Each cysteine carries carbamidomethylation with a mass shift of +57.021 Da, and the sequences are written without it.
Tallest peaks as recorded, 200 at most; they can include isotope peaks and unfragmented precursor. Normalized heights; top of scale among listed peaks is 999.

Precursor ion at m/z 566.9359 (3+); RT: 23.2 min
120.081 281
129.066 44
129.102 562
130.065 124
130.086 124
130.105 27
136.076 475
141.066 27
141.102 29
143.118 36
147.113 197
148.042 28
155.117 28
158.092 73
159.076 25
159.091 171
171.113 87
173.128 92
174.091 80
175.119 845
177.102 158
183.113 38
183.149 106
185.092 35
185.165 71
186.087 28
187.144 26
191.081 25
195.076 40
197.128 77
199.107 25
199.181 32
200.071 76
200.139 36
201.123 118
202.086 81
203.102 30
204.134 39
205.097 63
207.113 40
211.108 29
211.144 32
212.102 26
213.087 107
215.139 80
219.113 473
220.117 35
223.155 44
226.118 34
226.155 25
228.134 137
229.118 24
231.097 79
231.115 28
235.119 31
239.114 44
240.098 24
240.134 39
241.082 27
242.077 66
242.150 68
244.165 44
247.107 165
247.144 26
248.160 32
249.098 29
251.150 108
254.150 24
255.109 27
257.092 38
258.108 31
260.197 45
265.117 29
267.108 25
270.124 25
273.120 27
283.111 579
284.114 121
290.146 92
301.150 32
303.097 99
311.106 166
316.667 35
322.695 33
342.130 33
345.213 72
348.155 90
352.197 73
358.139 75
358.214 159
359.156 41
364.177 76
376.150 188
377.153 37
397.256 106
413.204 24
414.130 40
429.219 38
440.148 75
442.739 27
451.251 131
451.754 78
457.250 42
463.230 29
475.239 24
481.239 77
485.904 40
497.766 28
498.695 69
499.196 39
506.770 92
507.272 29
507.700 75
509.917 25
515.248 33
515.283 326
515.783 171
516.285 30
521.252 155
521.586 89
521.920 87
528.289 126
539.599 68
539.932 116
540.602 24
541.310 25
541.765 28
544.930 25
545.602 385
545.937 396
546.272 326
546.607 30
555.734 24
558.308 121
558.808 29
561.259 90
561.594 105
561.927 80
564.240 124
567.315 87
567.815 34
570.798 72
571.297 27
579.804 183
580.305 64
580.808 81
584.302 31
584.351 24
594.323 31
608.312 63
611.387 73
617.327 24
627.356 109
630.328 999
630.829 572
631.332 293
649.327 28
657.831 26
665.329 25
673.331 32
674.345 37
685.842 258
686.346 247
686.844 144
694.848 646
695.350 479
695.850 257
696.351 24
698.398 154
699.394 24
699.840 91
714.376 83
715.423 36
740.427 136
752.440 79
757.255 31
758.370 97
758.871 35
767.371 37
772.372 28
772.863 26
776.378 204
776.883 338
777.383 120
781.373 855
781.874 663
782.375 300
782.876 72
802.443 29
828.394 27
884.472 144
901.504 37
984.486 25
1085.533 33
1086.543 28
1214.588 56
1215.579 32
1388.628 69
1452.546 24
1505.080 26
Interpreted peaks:
ion	m/z
y1 +R	175.119
y2 +D	290.146
y5^2+ +VVR	322.695
y6 +A	715.423
y6^2+	358.214
y7 +W	901.504
y7^2+	451.251
y8^2+ +Q	515.283
y9^2+ +E	579.804
y10^2+ +T	630.328
y11^2+ +E	694.848
y12^2+ +Y	776.378
b2 +M(+15.99)Y	311.106
b3 +E	440.148
y1-17	158.092
y2-17	273.120
y3-17	429.219
y4-17	528.289
y5-17	627.356
y6-17	698.398
y7-17	884.472
y7-17^2+	442.739
y8-17^2+	506.770
y9-18^2+	570.798
y11-18^2+	685.842
y12-18^2+	767.371
b2-64	247.107
b3-64	376.150
a2	283.111
p-64^3+	545.602
p-17^3+	561.259
internal-AV-28	143.118
internal-AV	171.113
internal-ET-28	203.102
internal-ET-18	213.087
internal-ET	231.097
internal-EQ-18	240.098
internal-EQ	258.108
internal-TEQ	359.156
Imm-Y	136.076
Imm-W	159.091
a2 iso1	284.114
b3-64 iso1	377.153
y7^2+ iso1	451.754
y8-17^2+ iso1	507.272
y8^2+ iso1	515.783
y8^2+ iso2	516.285
p-64^3+ iso1	545.937
p-64^3+ iso2	546.272
p-64^3+ iso3	546.607
p-17^3+ iso1	561.594
p-17^3+ iso2	561.927
y9-18^2+ iso1	571.297
y9^2+ iso1	580.305
y9^2+ iso2	580.808
y10^2+ iso1	630.829
y10^2+ iso2	631.332
y11-18^2+ iso1	686.346
y11-18^2+ iso2	686.844
y11^2+ iso1	695.350
y11^2+ iso2	695.850
y11^2+ iso3	696.351
y12^2+ iso1	776.883
y12^2+ iso2	777.383
Candidate: M(+15.99)YETEQWAVVRDR 0.99
Modifications: oxidation on M1 | Chemical formula: C73H111N21O24S | Monoisotopic mass: 1697.7832 Da | Mass error: +1.6 ppm | Bond coverage: 10 of 12 | Protein match: Exported protein (VSAL_I2192, B6EIK7) | Position in protein: 281-293 | Species: Aliivibrio salmonicida | Neutral mass: 1697.786 Da | Residues whose order the peaks leave open: V9-R11

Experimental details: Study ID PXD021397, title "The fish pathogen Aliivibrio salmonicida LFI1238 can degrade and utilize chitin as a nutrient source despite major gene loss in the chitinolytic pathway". Species: Aliivibrio salmonicida LFI1238. The sample: strain: LFI1238; medium: minimal medium with 1% beta-chitin as sole carbon source; time: mid-exponential phase. Protease for the digest: trypsin. Precursors were fragmented using HCD; instrument: Q Exactive.